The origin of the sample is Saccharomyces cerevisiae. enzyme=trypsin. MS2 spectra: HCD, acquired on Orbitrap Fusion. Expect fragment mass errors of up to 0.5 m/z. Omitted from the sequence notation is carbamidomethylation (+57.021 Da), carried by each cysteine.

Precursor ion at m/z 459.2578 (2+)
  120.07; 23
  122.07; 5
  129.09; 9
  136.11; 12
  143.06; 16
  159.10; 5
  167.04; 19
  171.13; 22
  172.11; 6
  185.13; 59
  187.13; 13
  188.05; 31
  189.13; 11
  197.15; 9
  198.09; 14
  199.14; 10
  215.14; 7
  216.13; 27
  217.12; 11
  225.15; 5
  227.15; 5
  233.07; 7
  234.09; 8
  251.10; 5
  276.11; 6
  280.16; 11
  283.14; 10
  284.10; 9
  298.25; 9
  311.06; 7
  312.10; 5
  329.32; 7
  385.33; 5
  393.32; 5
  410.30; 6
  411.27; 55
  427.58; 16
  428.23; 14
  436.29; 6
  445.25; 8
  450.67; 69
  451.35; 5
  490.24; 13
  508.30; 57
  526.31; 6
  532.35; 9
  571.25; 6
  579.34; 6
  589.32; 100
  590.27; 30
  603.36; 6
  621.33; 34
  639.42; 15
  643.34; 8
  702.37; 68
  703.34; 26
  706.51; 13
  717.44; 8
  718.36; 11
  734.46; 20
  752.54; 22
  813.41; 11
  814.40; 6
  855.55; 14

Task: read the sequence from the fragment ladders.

At charge 2+, a precursor m/z of 459.2578 gives a neutral mass of 916.501 Da.

Stepping through the y ions from the C-terminus, beginning from water plus a proton (19.018):
y? 185.13: +166.11 = an unassigned stretch
y? 298.25: +113.12 = L/I
y? 445.25: +147.00 = F
y? 532.35: +87.10 = S
y? 589.32: +56.97 = G
y? 702.37: +113.05 = L/I
Step from the final y ion to the whole peptide (MH+): 215.14 = a gap (could be K/Q + S, or N + T, in either order)

In the b series, reading runs from the N-terminus and begins at a proton (1.007):
b2 216.13: +215.12 = a gap (could be K/Q + S, or N + T, in either order)
b3 329.32: +113.19 = L/I

Partial sequence: [215.12 Da]LGSFL[166.11 Da]. Each L may be isoleucine.

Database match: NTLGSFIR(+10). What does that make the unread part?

215.12 = NT (calculated 215.091)
166.11 = R(+10) (calculated 166.109)
Whole peptide: calculated 916.501 Da, measured 916.501.

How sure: very high
Interpreted peaks: y1 (185.13), y2 (298.25), y3 (445.25), y4 (532.35), y5 (589.32), y6 (702.37), b2 (216.13), b3 (329.32), y1-H2O (167.04), y2-H2O (280.16), y3-NH3 (428.23), y5-H2O (571.25), b2-H2O (198.09), b3-H2O (311.06), b6-NH3 (603.36), a2 (188.05), p-H2O^2+ (450.67), Imm-F (120.07), y5 isotope (590.27), y6 isotope (703.34)